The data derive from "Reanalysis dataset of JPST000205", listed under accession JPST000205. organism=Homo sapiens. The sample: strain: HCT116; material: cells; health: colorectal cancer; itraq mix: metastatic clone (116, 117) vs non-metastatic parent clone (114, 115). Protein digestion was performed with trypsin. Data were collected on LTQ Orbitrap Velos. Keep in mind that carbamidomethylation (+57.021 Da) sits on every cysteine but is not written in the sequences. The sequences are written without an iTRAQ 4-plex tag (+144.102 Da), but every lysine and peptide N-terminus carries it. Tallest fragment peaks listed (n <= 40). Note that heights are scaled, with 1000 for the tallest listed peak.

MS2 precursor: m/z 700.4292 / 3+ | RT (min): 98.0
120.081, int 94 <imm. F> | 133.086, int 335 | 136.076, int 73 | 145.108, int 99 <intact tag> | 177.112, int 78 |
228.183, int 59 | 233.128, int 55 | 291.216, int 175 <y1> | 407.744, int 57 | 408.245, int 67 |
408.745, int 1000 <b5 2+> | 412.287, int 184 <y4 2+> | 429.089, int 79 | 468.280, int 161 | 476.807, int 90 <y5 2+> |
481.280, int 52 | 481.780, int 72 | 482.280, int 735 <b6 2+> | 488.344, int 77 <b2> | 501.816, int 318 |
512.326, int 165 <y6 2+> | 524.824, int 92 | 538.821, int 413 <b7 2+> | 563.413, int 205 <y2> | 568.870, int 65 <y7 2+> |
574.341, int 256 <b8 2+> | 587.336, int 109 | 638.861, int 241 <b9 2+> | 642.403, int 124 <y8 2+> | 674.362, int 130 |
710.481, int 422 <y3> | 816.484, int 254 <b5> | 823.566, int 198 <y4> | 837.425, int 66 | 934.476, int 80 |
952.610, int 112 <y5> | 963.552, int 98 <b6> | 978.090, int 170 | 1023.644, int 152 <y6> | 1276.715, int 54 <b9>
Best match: AKVNDFLAEIFKK - 0.99
Mass error: +1.0 ppm; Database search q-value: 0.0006; From protein: Cytoskeleton-associated protein 5 (CKAP5, Q14008); Location: 1827-1839; Order not fixed by the main ion series: A1-K2, V3-D5